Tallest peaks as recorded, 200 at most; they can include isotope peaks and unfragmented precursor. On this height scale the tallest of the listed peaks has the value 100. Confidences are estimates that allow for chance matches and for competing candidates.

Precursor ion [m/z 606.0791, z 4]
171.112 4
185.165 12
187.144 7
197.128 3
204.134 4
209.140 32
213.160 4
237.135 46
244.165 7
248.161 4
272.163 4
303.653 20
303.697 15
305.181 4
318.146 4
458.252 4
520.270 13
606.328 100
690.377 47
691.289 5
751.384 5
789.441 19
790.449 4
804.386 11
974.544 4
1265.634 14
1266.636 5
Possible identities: {"HVPNADKVIDESLTLVGLTNTGK": "90%"}
PTMs: none | Elemental formula: C105H177N29O36 | Cleavages seen: 7 of 22 | Neutral mass: 2420.287 Da | Order not fixed by the main ion series: H1-V2, P3-I9, D10-L15, G17-L18, T19-N20, G22-K23
Peak labels: 690.377 y(7) | 237.135 b(2) | 209.140 a(2) | 789.441 y(8) | 520.270 y(5) | 185.165 int VI-CO | 751.384 b(14)-H2O++ | 305.181 y(3) | 974.544 b(9) | 790.449 y(8) isotope | 204.134 y(2) | 213.160 int VI | 171.112 int GL | 197.128 int VP

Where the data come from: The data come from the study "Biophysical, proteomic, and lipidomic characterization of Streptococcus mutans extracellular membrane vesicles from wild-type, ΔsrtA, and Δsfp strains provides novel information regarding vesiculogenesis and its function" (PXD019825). Sample origin: Streptococcus mutans serotype C. Recorded for this sample: material: cytoplasmic membrane; medium: Terleckyj defined medium; genotype: wild type. Digestion: trypsin. Acquisition instrument: Q Exactive HF.